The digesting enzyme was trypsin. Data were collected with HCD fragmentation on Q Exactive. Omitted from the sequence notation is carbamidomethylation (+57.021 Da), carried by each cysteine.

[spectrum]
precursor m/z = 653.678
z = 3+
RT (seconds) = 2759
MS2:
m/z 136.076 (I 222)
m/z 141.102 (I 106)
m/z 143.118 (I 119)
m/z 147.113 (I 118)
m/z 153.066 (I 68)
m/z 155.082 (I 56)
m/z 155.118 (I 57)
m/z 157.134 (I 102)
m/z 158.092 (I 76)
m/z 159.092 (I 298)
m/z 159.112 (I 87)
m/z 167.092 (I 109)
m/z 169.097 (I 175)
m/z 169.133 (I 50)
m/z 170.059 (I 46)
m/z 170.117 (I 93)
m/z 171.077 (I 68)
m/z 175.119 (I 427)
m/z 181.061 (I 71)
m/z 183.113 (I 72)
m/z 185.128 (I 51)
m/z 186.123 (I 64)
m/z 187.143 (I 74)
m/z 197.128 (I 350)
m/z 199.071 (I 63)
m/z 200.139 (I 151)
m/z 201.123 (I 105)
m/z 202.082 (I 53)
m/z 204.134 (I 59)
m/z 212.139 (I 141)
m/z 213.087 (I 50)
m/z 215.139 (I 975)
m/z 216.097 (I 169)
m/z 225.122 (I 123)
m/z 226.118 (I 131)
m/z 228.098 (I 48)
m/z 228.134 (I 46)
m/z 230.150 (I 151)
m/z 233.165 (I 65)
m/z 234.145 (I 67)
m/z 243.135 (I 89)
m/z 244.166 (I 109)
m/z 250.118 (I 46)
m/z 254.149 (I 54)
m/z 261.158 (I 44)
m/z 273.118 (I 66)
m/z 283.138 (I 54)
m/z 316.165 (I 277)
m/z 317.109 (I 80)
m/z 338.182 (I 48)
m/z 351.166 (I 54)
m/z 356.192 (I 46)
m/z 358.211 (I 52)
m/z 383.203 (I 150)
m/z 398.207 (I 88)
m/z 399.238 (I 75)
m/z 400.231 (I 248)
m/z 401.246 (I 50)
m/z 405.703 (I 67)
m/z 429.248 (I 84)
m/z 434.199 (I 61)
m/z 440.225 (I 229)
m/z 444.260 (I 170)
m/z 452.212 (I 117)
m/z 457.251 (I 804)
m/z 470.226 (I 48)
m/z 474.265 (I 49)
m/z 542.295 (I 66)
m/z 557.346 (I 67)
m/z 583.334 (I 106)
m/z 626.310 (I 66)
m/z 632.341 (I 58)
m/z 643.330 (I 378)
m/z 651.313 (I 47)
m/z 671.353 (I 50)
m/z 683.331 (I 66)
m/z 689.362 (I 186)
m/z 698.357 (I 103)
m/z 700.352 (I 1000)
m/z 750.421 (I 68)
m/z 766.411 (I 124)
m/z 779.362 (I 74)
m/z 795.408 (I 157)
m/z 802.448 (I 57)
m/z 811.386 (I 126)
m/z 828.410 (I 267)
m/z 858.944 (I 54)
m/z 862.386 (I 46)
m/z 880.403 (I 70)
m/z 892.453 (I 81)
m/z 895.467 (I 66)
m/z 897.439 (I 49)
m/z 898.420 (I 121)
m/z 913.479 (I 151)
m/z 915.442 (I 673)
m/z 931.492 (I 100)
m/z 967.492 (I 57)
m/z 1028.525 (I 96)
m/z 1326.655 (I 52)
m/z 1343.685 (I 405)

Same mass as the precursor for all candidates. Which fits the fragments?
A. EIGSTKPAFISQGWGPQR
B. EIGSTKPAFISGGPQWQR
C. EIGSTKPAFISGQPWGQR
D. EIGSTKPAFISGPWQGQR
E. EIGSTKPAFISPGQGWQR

The answer is A. b and y ion matches: 12 for A, 8 for B, 9 for C, 8 for D and 8 for E.

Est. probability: 99%
Assigned peaks:
m/z 141.102: internal PA-CO
m/z 155.082: internal GP
m/z 158.092: y1-NH3
m/z 159.092: W immonium
m/z 169.097: internal PA
m/z 175.119: y1
m/z 183.113: internal IS-H2O
m/z 201.123: internal IS
m/z 212.139: internal TK-H2O
m/z 215.139: a2
m/z 216.097: internal SQ
m/z 225.122: b2-H2O
m/z 226.118: internal PQ
m/z 230.150: internal TK
m/z 233.165: internal FI-CO
m/z 243.135: b2
m/z 261.158: internal FI
m/z 273.118: internal SQG
m/z 283.138: internal GPQ
m/z 316.165: internal PAF
m/z 383.203: y3-NH3
m/z 400.231: y3
m/z 429.248: internal PAFI
m/z 440.225: y4-NH3
m/z 444.260: internal KPAF
m/z 457.251: y4
m/z 470.226: b5-H2O
m/z 626.310: y5-NH3
m/z 643.330: y5
m/z 683.331: y6-NH3
m/z 700.352: y6
m/z 766.411: b8-H2O
m/z 811.386: y7-NH3
m/z 828.410: y7
m/z 858.944: y16^2+
m/z 897.439: y8-H2O
m/z 898.420: y8-NH3
m/z 913.479: b9-H2O
m/z 915.442: y8
m/z 931.492: b9
m/z 1028.525: y9
m/z 1326.655: y12-NH3
m/z 1343.685: y12